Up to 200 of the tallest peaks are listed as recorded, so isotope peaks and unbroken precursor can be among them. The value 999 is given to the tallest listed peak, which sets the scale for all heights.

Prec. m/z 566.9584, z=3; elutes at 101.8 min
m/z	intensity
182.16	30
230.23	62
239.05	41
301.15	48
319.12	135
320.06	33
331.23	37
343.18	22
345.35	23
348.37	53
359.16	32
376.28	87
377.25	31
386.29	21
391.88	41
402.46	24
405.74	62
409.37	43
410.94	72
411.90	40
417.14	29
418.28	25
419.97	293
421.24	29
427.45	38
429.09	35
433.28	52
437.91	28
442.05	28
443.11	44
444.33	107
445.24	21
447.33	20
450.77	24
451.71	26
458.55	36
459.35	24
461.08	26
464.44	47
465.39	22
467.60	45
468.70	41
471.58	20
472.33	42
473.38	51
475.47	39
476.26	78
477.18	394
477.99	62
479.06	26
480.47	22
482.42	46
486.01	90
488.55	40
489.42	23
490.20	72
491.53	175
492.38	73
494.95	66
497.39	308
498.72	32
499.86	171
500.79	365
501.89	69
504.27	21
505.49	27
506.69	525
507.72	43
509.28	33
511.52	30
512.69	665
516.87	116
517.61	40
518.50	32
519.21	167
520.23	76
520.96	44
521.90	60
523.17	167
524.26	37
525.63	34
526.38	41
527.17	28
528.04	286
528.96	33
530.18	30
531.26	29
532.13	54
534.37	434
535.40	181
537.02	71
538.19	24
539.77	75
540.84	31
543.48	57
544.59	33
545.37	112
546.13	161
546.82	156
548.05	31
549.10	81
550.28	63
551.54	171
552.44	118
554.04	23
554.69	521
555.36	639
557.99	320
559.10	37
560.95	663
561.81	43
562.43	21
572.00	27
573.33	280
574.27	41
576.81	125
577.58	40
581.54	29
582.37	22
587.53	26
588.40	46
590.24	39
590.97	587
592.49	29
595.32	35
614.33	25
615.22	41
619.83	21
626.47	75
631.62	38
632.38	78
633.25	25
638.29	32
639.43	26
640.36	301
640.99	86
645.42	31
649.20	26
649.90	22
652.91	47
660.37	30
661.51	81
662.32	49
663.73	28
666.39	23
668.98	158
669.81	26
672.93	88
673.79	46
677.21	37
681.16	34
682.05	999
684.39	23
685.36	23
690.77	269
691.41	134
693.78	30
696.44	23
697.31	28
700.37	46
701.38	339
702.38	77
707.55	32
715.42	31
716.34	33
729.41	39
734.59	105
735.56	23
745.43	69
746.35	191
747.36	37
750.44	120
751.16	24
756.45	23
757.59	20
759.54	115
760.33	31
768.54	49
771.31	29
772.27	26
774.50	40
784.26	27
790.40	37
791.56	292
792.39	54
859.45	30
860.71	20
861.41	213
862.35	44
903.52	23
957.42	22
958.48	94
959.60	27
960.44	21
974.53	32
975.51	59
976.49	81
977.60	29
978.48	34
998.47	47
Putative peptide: [TMT6plex]-TLEQHDNIVTHY
Est. probability: 99%
PTMs: a TMT 6/10/11-plex tag on the N-terminus
Molecular formula: C72[13C]4H116N19[15N]O24
Calculated mass: 1697.8576 Da
Precursor mass error: -2.5 ppm
Explained intensity: 42%
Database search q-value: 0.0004
Organism: Rattus norvegicus
Measured neutral mass: 1697.853 Da
Termini: one end was not made by the enzyme
Fragment ions:
mz,ion
319.12,y2
331.23,b1
376.28,y9(3+)
419.97,b5(2+) or y3
444.33,b2
445.24,b2+i
477.18,b6(2+)
499.86,y8(2+)
506.69,b11(3+)
519.21,y4
520.23,y4+i
534.37,b7(2+)
545.37,a3
555.36,b3-H2O
560.95,p-H2O(3+)
573.33,b3
574.27,b3+i
590.97,b8(2+)
640.36,b9(2+)
682.05,b10-H2O(2+)
690.77,b10(2+)
701.38,b4
702.38,b4+i
746.35,y6
747.36,y6+i
750.44,b11-H2O(2+)
759.54,b11(2+)
861.41,y7
862.35,y7+i
998.47,y8

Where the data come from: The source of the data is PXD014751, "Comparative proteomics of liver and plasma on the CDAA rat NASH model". The sample was prepared from Rattus norvegicus. Sample conditions: strain: Han Wistar (RjHan:WI); time: 12 weeks on diet; diet: CDAA and CSAA animals mixed in one TMT plex. The proteins were cleaved with trypsin. These are CID spectra acquired on Orbitrap Fusion Lumos. Fragment m/z values are accurate only to about 0.5.